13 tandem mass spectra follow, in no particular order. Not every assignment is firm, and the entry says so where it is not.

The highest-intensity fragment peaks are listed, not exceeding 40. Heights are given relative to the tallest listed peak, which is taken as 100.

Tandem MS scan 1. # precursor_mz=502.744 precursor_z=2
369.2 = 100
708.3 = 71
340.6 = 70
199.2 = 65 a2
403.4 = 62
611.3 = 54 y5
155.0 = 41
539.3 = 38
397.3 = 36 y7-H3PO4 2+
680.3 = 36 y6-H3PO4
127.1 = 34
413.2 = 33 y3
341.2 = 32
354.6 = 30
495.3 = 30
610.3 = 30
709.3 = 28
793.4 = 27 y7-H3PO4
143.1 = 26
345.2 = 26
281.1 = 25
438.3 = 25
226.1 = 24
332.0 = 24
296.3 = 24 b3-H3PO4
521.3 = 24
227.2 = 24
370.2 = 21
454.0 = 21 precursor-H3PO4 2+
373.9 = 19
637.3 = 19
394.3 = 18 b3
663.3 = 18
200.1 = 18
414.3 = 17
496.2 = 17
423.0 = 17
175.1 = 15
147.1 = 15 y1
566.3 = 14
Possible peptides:
- LLS(ph)PTHEK | 0.95

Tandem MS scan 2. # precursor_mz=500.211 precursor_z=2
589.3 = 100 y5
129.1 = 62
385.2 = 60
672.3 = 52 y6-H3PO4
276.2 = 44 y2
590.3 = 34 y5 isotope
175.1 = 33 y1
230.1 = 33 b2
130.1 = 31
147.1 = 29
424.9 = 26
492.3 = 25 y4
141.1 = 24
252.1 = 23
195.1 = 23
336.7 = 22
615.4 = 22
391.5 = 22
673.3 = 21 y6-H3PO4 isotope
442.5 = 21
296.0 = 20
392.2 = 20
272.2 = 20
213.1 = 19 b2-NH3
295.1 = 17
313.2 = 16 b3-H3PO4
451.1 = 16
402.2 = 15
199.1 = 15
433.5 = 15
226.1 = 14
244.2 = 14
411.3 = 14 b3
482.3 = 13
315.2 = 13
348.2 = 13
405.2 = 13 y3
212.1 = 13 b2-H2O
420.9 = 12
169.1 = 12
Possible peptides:
- TQT(ph)PSETR | 0.99

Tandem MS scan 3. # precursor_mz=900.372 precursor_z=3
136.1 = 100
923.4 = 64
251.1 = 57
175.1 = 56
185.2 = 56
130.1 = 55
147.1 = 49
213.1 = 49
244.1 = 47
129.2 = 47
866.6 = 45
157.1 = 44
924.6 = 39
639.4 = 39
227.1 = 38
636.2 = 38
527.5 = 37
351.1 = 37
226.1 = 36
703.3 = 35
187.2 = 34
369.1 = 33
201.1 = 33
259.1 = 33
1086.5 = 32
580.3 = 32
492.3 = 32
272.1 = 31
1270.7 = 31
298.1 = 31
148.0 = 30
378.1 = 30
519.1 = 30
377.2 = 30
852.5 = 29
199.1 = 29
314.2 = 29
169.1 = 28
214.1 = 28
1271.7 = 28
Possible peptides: unknown

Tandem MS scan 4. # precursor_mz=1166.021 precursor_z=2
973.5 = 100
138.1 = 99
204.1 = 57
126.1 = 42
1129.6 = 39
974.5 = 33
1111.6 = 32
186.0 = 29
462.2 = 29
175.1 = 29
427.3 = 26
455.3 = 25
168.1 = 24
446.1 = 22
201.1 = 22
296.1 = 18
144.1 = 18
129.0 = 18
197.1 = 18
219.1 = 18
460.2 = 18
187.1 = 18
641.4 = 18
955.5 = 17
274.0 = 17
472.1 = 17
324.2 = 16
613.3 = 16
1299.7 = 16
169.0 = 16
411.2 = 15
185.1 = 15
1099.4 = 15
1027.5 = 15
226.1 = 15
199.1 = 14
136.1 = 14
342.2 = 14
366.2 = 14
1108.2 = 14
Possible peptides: no reliable match

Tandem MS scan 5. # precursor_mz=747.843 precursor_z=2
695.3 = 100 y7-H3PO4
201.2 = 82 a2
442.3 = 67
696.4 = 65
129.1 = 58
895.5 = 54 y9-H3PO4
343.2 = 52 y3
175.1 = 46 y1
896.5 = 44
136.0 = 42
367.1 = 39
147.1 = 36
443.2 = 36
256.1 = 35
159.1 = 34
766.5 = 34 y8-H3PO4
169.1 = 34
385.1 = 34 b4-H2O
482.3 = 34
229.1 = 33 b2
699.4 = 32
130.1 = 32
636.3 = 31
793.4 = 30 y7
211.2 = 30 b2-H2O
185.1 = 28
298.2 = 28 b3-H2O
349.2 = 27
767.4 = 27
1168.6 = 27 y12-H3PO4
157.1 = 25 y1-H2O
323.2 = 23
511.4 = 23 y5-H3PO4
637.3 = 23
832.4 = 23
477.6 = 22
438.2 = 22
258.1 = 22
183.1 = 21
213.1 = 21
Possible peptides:
- EVSSVEAPSVS(ph)PAR | 0.95

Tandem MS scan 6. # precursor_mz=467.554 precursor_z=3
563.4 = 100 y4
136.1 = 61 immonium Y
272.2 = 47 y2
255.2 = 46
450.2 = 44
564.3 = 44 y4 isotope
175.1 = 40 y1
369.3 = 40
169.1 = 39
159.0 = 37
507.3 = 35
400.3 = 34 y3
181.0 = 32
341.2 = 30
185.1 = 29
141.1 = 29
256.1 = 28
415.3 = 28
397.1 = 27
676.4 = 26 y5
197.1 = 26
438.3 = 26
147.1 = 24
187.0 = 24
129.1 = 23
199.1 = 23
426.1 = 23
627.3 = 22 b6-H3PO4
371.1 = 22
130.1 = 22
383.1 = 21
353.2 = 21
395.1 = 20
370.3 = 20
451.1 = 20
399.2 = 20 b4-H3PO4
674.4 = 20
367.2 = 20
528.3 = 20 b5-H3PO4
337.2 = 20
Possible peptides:
- IDS(ph)TEVIYQPR | 0.65
- IDST(ph)EVIYQPR | 0.35
Same sequence; the site is what is uncertain.

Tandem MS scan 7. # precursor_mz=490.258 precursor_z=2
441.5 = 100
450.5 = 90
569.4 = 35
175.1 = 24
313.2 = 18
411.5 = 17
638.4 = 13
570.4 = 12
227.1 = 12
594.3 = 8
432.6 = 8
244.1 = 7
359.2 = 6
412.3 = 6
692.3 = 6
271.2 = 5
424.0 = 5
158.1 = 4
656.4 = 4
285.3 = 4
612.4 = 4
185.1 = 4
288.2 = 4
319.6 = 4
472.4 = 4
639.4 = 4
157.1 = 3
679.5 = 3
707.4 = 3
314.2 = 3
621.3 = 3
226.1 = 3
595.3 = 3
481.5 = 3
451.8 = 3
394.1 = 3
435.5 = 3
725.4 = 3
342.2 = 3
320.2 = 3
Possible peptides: no reliable match

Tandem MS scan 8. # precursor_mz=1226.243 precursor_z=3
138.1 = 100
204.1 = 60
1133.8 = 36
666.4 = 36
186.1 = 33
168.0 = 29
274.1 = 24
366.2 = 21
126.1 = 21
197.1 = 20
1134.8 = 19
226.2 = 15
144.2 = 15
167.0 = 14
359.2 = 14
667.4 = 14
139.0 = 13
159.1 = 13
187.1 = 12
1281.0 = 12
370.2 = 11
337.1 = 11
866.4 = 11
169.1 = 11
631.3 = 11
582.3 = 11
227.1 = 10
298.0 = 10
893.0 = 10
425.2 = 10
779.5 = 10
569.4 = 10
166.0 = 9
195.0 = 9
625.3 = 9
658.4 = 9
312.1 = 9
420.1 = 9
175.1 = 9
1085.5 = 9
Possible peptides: unassigned

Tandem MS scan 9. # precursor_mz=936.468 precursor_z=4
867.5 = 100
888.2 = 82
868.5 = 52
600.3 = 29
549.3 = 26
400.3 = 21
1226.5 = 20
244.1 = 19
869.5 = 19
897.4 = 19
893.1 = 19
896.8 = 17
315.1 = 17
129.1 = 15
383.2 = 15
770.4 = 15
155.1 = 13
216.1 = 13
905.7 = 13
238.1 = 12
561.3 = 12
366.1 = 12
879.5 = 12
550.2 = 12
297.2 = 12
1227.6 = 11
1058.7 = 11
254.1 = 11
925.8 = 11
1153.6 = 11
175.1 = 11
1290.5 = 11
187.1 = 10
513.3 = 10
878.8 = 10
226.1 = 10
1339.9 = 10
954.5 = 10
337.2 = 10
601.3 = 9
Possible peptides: unidentified

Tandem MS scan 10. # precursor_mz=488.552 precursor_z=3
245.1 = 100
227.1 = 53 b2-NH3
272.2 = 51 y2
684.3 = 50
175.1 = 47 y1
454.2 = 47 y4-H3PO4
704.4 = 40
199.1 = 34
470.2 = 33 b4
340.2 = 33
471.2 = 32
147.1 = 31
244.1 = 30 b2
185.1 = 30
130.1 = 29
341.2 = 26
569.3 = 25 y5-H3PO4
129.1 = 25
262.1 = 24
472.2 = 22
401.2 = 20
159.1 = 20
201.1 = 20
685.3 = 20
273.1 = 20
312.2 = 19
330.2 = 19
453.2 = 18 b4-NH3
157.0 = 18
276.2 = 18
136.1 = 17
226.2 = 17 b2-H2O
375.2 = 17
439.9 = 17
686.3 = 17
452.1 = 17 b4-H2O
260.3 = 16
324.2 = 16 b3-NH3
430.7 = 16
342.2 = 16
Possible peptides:
- ENPELVDDLS(ph)PR | 0.99

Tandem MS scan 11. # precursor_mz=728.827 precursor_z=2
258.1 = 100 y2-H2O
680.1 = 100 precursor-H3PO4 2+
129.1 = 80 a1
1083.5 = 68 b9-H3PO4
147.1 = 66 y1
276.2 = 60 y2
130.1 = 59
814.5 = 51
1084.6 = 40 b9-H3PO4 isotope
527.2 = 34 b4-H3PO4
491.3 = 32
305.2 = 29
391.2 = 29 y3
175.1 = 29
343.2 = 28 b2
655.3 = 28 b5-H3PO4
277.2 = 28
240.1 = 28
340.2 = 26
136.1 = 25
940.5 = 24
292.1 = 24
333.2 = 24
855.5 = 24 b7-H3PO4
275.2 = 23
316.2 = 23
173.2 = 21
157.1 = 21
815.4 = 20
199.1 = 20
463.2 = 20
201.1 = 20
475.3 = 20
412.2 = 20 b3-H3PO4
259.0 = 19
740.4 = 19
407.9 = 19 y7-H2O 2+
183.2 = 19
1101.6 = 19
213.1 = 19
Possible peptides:
- RWS(ph)DQLSLDEK | 0.95

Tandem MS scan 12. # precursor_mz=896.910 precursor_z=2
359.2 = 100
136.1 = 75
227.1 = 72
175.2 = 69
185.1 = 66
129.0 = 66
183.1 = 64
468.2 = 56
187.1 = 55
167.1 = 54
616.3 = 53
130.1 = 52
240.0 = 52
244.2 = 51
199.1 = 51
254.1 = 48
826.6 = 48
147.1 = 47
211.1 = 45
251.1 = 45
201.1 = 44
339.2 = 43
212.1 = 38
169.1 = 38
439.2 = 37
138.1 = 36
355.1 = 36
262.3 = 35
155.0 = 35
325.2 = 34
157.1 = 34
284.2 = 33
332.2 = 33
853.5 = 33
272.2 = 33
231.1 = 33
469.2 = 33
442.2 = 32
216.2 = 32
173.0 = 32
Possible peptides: none found

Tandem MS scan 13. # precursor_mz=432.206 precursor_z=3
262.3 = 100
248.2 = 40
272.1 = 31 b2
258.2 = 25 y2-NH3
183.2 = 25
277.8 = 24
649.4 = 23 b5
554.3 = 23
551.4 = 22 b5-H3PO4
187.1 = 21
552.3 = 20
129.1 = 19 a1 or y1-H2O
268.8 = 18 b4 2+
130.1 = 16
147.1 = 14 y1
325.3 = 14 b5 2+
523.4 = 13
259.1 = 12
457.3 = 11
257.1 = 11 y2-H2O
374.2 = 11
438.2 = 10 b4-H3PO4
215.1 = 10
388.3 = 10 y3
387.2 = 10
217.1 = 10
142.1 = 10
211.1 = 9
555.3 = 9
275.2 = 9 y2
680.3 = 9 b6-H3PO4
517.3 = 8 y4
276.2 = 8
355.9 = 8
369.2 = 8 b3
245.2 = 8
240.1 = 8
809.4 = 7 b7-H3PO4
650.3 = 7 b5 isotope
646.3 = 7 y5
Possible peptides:
- RDPS(ph)LEEIQK | 0.99

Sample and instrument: The sample was obtained from Mus musculus. Instrument for these spectra: Orbitrap Fusion Lumos. Fragment m/z values are accurate only to about 0.5.